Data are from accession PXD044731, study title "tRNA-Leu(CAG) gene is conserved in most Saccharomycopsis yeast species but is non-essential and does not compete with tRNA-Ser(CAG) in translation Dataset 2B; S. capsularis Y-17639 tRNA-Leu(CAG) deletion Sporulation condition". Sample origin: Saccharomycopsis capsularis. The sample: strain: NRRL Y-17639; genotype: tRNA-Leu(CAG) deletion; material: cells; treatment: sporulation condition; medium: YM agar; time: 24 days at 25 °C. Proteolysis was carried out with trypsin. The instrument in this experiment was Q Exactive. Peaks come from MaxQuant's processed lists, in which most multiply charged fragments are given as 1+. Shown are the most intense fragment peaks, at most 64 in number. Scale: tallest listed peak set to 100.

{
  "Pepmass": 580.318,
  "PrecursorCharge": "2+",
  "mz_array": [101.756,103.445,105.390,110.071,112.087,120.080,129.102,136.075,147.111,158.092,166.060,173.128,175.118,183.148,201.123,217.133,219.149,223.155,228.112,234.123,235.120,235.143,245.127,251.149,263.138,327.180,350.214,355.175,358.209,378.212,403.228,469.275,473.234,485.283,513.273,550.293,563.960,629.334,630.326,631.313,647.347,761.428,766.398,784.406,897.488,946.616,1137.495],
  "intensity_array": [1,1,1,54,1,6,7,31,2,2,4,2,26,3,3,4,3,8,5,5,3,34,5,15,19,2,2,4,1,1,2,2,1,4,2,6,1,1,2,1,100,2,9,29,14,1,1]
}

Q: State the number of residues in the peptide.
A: 9 residues.

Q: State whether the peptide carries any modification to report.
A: No reportable modification.

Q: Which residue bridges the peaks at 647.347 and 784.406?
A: The difference is 137.059, which corresponds to histidine (H), residue mass 137.059.

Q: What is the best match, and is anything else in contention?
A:
#1 YVLHPFLDR (99%)

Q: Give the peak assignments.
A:
m/z 110.071: immonium H
m/z 112.087: immonium R-17
m/z 120.080: immonium F
m/z 136.075: immonium Y
m/z 158.092: y1-17
m/z 175.118: y1
m/z 223.155: LH-28 internal
m/z 235.143: a2
m/z 245.127: b2-18
m/z 251.149: LH internal
m/z 263.138: b2
m/z 350.214: VLH internal
m/z 358.209: b3-18
m/z 403.228: y3
m/z 473.234: PFLD internal
m/z 485.283: a4
m/z 513.273: b4
m/z 550.293: y4
m/z 629.334: y5-18
m/z 630.326: y5-17
m/z 647.347: y5
m/z 766.398: y6-18
m/z 784.406: y6
m/z 897.488: y7

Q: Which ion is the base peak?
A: The peak at m/z 647.347 is the ion y5, which here means the last 5 residues (PFLDR), charge 1+.

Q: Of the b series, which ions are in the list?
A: b2 and b4.

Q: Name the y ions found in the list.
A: y1, y3, y4, y5, y6 and y7.

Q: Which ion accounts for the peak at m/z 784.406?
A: m/z 784.406 is y6: the last 6 residues (HPFLDR), charge 1+.